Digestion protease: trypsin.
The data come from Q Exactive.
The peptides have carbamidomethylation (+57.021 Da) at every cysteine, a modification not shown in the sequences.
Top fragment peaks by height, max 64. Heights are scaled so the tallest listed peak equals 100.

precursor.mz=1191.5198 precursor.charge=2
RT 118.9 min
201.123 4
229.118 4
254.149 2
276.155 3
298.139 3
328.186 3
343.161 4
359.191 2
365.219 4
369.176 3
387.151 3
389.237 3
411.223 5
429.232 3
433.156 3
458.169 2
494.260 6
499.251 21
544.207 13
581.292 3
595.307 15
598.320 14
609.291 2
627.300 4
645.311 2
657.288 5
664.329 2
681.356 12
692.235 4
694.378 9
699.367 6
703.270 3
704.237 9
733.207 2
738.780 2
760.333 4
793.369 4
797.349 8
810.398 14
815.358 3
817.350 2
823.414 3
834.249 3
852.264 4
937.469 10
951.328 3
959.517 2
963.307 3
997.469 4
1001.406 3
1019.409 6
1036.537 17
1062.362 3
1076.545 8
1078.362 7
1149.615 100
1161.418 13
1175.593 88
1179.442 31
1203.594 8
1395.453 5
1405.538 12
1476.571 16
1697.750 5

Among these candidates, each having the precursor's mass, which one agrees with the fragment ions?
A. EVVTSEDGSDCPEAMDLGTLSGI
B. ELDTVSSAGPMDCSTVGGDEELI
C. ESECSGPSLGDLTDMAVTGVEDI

A

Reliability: 99%
Peak identities: a2+ (201.123), b2+ (229.118), y3+ (276.155), PEA internal (298.139), b3+ (328.186), GTLS internal (359.191), y4+ (389.237), b4-H2O+ (411.223), b4+ (429.232), TSED internal (433.156), CPEA internal (458.169), PEAMD internal (544.207), b6-H2O+ (627.300), b6+ (645.311), PEAMDL internal (657.288), b7+ (760.333), b8+ (817.350), b10-H2O+ (1001.406), b10+ (1019.409), b11-H2O+ (1161.418), b11+ (1179.442), y12+ (1203.594), b13+ (1405.538), b14+ (1476.571)